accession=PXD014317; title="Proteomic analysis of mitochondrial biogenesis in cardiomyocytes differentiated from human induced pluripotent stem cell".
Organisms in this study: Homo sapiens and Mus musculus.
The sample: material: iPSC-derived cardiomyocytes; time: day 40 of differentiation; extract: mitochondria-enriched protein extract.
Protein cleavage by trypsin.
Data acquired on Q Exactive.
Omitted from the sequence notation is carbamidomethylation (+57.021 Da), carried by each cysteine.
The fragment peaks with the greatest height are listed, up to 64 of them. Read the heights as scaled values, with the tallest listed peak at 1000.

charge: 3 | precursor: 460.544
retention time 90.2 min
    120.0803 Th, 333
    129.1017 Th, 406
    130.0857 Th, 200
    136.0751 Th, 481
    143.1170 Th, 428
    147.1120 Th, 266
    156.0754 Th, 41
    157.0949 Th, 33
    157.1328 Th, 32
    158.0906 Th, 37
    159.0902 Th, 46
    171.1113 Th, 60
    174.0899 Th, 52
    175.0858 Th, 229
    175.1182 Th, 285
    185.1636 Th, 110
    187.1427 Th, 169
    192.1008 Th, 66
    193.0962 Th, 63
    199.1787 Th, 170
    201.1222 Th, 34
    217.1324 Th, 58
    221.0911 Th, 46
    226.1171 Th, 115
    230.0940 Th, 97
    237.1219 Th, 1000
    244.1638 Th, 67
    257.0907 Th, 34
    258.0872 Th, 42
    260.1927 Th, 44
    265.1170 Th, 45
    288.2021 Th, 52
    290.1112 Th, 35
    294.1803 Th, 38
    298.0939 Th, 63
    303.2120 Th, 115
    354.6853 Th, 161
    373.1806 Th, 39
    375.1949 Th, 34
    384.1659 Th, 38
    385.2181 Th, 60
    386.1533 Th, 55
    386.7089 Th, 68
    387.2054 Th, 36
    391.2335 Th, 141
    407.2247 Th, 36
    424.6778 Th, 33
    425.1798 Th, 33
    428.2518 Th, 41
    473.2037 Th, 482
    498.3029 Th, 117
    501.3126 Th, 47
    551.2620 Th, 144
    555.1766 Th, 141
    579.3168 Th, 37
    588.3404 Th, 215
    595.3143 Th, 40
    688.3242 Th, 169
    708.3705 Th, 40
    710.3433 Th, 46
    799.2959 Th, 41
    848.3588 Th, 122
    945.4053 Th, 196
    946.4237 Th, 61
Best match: TYGLPCHCPFK, probability 0.99
Mods: only the fixed ones
Formula: C62H90N16O16S2
Theoretical neutral mass: 1378.6162 Da
Cleavages seen: 8 of 10
Measured neutral mass: 1378.610 Da
Matched peaks:
    120.0803 Th, 333 immonium F
    129.1017 Th, 406 y1-H2O+
    130.0857 Th, 200 y1-NH3+
    136.0751 Th, 481 immonium Y
    143.1170 Th, 428 GL-CO internal
    147.1120 Th, 266 y1+
    156.0754 Th, 41 unassigned
    157.0949 Th, 33 unassigned
    157.1328 Th, 32 unassigned
    158.0906 Th, 37 unassigned
    159.0902 Th, 46 unassigned
    171.1113 Th, 60 GL internal
    174.0899 Th, 52 unassigned
    175.0858 Th, 229 unassigned
    175.1182 Th, 285 unassigned
    185.1636 Th, 110 unassigned
    187.1427 Th, 169 unassigned
    192.1008 Th, 66 unassigned
    193.0962 Th, 63 YG-CO internal
    199.1787 Th, 170 unassigned
    201.1222 Th, 34 unassigned
    217.1324 Th, 58 unassigned
    221.0911 Th, 46 YG internal
    226.1171 Th, 115 unassigned
    230.0940 Th, 97 PC-CO internal
    237.1219 Th, 1000 a2+
    244.1638 Th, 67 unassigned
    257.0907 Th, 34 unassigned
    258.0872 Th, 42 PC internal
    260.1927 Th, 44 unassigned
    265.1170 Th, 45 b2+
    288.2021 Th, 52 unassigned
    290.1112 Th, 35 unassigned
    294.1803 Th, 38 y2+
    298.0939 Th, 63 CH internal
    303.2120 Th, 115 unassigned
    354.6853 Th, 161 unassigned
    373.1806 Th, 39 unassigned
    375.1949 Th, 34 unassigned
    384.1659 Th, 38 unassigned
    385.2181 Th, 60 unassigned
    386.1533 Th, 55 unassigned
    386.7089 Th, 68 unassigned
    387.2054 Th, 36 unassigned
    391.2335 Th, 141 y3+
    407.2247 Th, 36 unassigned
    424.6778 Th, 33 y6++
    425.1798 Th, 33 y6++ isotope
    428.2518 Th, 41 unassigned
    473.2037 Th, 482 y7++
    498.3029 Th, 117 unassigned
    501.3126 Th, 47 unassigned
    551.2620 Th, 144 y4+
    555.1766 Th, 141 PCHC internal
    579.3168 Th, 37 unassigned
    588.3404 Th, 215 unassigned
    595.3143 Th, 40 unassigned
    688.3242 Th, 169 y5+
    708.3705 Th, 40 unassigned
    710.3433 Th, 46 unassigned
    799.2959 Th, 41 PCHCPF internal
    848.3588 Th, 122 y6+
    945.4053 Th, 196 y7+
    946.4237 Th, 61 unassigned